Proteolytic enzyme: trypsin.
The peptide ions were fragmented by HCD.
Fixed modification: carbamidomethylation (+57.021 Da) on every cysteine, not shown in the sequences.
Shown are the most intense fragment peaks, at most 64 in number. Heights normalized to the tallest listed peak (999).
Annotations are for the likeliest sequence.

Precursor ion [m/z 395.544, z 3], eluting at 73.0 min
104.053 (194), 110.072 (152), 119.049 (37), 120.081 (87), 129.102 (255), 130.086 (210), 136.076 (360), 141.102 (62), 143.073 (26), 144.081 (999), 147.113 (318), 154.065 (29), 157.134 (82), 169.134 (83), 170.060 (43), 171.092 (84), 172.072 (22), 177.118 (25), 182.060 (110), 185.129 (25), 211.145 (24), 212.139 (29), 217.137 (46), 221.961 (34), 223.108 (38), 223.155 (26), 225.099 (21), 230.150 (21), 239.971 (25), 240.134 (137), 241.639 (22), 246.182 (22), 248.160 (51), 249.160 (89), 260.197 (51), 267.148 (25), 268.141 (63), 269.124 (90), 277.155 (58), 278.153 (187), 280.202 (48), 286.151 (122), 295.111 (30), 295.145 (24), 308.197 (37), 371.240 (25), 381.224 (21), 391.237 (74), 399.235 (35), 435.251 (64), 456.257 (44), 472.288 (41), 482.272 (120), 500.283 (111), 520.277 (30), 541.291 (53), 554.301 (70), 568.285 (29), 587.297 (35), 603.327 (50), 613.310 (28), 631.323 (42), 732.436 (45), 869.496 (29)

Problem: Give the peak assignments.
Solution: y(1) (147.113); y(2) (278.153); y(3) (391.237); y(4) (554.301); b(2) (286.151); b(3) (399.235); b(4) (500.283); b(5) (631.323); y(1)-H2O (129.102); y(1)-NH3 (130.086); b(2)-H2O (268.141); b(2)-NH3 (269.124); b(3)-H2O (381.224); b(4)-H2O (482.272); b(4)-H2O++ (241.639); b(5)-H2O (613.310); a(3) (371.240); a(4) (472.288); a(5) (603.327); M immonium (104.053); Y immonium (136.076)

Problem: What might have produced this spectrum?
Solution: {"ERITMYLMK": "99%"}

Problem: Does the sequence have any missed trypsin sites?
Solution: 1: after R2.

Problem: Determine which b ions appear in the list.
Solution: b2, b3, b4 and b5.